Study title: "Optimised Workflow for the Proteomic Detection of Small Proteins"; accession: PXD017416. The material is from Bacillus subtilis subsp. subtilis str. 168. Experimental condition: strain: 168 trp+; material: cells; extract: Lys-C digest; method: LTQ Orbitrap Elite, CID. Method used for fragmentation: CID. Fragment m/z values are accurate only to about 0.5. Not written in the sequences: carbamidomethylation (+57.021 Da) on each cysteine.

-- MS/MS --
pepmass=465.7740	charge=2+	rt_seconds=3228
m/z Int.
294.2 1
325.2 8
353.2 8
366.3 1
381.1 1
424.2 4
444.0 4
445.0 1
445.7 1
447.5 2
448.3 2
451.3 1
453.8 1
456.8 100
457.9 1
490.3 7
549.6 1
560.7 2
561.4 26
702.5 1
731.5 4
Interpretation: QAGIAPVFK
Probability: 99%
Modifications: none
Elemental formula: C44H71N11O11
Monoisotopic mass: 929.5335 Da
Backbone bonds with an ion: 3 of 8
Protein match: Carbamoyl phosphate synthase pyrimidine-specific large chain (pyrAB, P25994)
Protein positions: 512-520
Precursor neutral mass: 929.533 Da
Labelled peaks: 456.8 precursor-H2O++ | 561.4 y5 | 353.2 b4-NH3 | 490.3 y4 | 731.5 y7 | 424.2 b5-NH3